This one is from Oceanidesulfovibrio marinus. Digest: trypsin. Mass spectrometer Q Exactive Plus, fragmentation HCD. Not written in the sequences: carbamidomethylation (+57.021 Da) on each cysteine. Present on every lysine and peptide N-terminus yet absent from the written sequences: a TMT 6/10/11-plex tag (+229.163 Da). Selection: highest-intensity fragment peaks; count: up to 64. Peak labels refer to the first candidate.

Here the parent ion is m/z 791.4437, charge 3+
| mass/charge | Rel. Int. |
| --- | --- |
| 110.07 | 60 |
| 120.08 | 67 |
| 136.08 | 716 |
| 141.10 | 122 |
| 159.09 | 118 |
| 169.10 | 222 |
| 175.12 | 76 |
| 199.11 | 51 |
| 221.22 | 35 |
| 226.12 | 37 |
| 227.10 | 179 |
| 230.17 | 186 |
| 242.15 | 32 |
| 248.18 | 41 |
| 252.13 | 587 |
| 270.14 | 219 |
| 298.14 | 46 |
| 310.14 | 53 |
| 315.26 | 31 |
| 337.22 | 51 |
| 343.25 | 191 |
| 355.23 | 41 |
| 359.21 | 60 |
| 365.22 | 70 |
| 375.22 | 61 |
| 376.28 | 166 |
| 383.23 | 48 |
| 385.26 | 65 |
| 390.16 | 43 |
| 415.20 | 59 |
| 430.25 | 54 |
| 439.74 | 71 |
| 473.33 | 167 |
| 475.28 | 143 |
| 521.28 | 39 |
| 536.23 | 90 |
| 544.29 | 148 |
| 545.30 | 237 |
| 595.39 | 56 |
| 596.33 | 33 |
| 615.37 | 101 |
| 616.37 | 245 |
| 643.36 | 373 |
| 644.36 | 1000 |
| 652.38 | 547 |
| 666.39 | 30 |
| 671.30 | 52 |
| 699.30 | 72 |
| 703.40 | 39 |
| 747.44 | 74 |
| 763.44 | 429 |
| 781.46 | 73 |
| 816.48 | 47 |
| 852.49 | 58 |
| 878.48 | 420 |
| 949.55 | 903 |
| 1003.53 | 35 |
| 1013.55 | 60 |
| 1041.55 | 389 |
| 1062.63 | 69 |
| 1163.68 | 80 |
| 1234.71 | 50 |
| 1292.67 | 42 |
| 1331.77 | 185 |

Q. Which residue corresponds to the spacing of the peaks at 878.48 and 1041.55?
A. The gap equals 163.07 and corresponds to tyrosine (Y), which has a residue mass of 163.06.

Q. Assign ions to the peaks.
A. 175.12 [y(1)], 385.26 [y(3)], 595.39 [y(5)], 781.46 [y(7)], 852.49 [y(8)], 949.55 [y(9)], 475.28 [y(9)²⁺], 1062.63 [y(10)], 1163.68 [y(11)], 1234.71 [y(12)], 1331.77 [y(13)], 666.39 [y(13)²⁺], 343.25 [b(1)], 652.38 [b(4)], 878.48 [b(6)], 1041.55 [b(7)], 1292.67 [b(10)-H2O], 315.26 [a(1)], 1013.55 [a(7)], 141.10 [PA-CO internal], 169.10 [PA internal], 199.11 [PE-CO internal], 227.10 [PE internal], 252.13 [PAT-H2O internal], 270.14 [PAT internal], 298.14 [PAE internal], 310.14 [PPD internal], 365.22 [GPLP internal], 383.23 [PATL internal], 390.16 [PEY internal], 536.23 [PPDPE internal], 699.30 [PPDPEY internal], 136.08 [Y immonium], 230.17 [tag ion]

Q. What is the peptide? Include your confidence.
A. LPPDPEYPATLPAEGPLPLR, confident, 99%

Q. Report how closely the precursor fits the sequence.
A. The calculated m/z is 791.4403, so the error is +4.3 ppm.

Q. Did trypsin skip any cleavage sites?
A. No missed cleavages.

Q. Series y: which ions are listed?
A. y1, y3, y5, y7, y8, y9, y10, y11, y12 and y13.